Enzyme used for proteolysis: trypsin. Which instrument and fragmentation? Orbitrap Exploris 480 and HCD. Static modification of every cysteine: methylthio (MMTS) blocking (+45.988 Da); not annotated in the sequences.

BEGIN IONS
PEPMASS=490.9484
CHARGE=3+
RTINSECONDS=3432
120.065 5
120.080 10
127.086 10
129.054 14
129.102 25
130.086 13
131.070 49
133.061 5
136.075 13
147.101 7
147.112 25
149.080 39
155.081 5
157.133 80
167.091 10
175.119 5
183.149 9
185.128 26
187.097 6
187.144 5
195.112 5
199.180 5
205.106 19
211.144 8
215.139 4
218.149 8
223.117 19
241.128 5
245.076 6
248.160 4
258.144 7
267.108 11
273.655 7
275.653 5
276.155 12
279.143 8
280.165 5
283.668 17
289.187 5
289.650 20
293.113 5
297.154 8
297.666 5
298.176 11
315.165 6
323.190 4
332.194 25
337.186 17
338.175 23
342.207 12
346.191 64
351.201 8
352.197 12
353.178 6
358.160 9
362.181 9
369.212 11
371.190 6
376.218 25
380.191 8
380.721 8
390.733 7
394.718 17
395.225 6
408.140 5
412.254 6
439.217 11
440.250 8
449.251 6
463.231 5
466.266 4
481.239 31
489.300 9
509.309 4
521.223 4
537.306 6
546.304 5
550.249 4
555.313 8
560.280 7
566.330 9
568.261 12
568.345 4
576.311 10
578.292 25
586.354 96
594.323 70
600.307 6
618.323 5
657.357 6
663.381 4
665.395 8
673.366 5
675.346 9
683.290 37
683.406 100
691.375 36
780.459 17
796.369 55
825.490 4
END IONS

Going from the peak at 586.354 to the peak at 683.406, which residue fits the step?
Here the gap is 97.052, a match for proline (P) with its residue mass of 97.053.

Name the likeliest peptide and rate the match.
{"TLHELPPPPLSAAK": 0.99}

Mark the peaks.
y1-H2O at 129.10; y1-NH3 at 130.09; y1 at 147.11; internal LP-CO at 183.15; a2 at 187.14; internal PP at 195.11; internal LP at 211.14; b2 at 215.14; y2 at 218.15; internal HE at 267.11; internal PLS-H2O at 280.17; y3 at 289.19; b5²⁺ at 297.67; internal PLS at 298.18; b6-H2O²⁺ at 337.19; y7²⁺ at 342.21; b6²⁺ at 346.19; b3 at 352.20; internal LHE-H2O at 362.18; internal PLSA at 369.21; y4 at 376.22; internal LHE at 380.19; y8²⁺ at 390.73; b7²⁺ at 394.72; internal PPLS at 395.23; internal PLSAA at 440.25; b4-H2O at 463.23; internal PPLSA at 466.27; b4 at 481.24; y5 at 489.30; internal PPLSAA at 537.31; a5 at 566.33; y6-H2O at 568.35; b5-H2O at 576.31; y6 at 586.35; b5 at 594.32; a6 at 663.38; y7-H2O at 665.40; b6-H2O at 673.37; y7 at 683.41; b6 at 691.38; y8 at 780.46

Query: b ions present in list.
b2, b3, b4, b5, b6 and b7.

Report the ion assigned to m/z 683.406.
The identity of the m/z 683.406 peak is y7: the last 7 residues (PPLSAAK), charge 1+.

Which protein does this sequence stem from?
Protein SCAR (AXG93_3943s1200, A0A176WCT8), residues 1416 to 1429 (other genes whose proteins hold it: 1).